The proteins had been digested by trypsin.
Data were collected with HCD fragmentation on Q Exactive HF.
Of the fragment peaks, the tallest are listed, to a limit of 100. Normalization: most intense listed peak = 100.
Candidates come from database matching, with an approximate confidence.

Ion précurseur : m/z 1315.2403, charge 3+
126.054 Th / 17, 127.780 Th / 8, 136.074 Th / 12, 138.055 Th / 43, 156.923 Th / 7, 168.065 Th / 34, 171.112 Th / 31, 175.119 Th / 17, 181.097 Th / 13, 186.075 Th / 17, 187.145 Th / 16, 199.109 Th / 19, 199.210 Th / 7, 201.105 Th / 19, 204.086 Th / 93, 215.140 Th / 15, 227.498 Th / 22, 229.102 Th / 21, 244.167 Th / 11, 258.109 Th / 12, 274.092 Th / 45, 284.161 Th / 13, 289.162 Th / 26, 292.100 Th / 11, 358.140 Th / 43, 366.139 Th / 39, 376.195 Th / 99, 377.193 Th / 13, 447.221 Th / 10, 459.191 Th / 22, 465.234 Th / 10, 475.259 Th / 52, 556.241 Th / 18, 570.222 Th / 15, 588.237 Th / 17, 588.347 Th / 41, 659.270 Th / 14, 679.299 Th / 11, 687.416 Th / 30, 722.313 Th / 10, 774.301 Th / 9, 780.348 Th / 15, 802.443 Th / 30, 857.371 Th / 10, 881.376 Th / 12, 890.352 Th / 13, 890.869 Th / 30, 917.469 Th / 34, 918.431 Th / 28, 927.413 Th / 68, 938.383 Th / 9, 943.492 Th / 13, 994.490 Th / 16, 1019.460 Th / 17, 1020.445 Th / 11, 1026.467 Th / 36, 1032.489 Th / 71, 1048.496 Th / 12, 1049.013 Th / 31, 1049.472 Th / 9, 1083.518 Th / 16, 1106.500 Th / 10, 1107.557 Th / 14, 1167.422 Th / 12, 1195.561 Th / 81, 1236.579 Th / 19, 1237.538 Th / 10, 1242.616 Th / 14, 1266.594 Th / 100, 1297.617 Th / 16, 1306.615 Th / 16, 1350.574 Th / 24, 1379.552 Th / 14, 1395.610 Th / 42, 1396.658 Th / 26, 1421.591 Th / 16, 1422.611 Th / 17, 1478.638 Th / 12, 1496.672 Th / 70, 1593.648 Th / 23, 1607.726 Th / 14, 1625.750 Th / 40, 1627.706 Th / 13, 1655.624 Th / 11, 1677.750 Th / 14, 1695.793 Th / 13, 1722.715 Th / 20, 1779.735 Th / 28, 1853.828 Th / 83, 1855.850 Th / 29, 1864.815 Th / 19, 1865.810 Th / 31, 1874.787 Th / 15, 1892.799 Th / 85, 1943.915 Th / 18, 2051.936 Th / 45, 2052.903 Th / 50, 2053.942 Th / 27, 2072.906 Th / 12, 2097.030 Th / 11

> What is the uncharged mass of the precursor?
3942.699 Da. Working: subtract the proton mass 1.00728 from the m/z, then multiply by 3.

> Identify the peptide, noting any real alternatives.
LTSYLSGC[Carbamidomethyl]HSEDAGDEGLPTPMETEAYDDDVLVSGGR
Probability correct: 99%
Competing matches: none close

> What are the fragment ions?
y_1: 175.119
y_3: 289.162
y_4: 376.195
y_5: 475.259
y_6: 588.347
y_7: 687.416
y_8: 802.443
y_9: 917.469
y_10: 1032.489
y_11: 1195.561
y_12: 1266.594
y_14: 1496.672
y_15: 1625.750
y_17: 1853.828
y_17++: 927.413
y_19: 2051.936
y_19++: 1026.467
b_2: 215.140
b_4: 465.234
b_9: 1019.460
b_10: 1106.500
b_12: 1350.574
b_13: 1421.591
b_14: 1478.638
b_15: 1593.648
b_16: 1722.715
b_17: 1779.735
b_17++: 890.352
b_18: 1892.799
y_15-H2O: 1607.726
b_3-H2O: 284.161
b_4-H2O: 447.221
b_18-H2O: 1874.787
b_20-H2O: 2072.906
a_2: 187.145
a_18: 1864.815
internal GL: 171.112
internal PT-H2O: 181.097
internal PT: 199.109
internal PM-CO: 201.105
internal PM: 229.102
internal TPME: 459.191
internal PTPME: 556.241
internal PMETE: 588.237
internal PMETEA: 659.270
immonium Y: 136.074
a_18 M+1: 1865.810

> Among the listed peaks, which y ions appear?
y1, y3, y4, y5, y6, y7, y8, y9, y10, y11, y12, y14, y15, y17 and y19.